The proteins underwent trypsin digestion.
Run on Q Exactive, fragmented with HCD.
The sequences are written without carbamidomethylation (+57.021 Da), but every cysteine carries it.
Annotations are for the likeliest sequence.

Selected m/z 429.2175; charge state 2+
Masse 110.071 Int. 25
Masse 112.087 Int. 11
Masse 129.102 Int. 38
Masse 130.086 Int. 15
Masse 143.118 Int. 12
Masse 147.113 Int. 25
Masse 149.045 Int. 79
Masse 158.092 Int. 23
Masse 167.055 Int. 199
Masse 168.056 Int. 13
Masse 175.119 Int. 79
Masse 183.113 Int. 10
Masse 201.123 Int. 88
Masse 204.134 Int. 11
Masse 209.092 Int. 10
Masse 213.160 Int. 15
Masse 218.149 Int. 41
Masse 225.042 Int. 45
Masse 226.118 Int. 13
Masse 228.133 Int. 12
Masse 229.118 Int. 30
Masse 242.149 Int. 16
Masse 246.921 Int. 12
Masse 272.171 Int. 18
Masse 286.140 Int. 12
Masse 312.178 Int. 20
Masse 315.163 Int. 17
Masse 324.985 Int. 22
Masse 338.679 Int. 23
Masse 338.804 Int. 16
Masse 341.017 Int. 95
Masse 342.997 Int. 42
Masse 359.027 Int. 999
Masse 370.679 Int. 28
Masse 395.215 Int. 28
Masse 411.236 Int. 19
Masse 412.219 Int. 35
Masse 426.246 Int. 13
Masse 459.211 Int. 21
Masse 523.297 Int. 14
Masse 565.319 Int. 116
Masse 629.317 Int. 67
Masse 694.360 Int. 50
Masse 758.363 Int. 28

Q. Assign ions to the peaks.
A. 175.119 y1 +R, 312.178 y2 +H, 459.211 y3 +M(+15.99), 629.317 y5 +GI, 315.163 y5^2, 758.363 y6 +E, 229.118 b2 +VE, 286.140 b3 +G, 158.092 y1-NH3, 395.215 y3-CH4SO, 565.319 y5-CH4SO, 694.360 y6-CH4SO, 370.679 y6-H2O^2, 201.123 a2, 110.071 H immonium, 112.087 R-NH3 immonium

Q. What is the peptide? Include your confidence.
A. VEGIM(+15.99)HR
ID confidence: high, 99%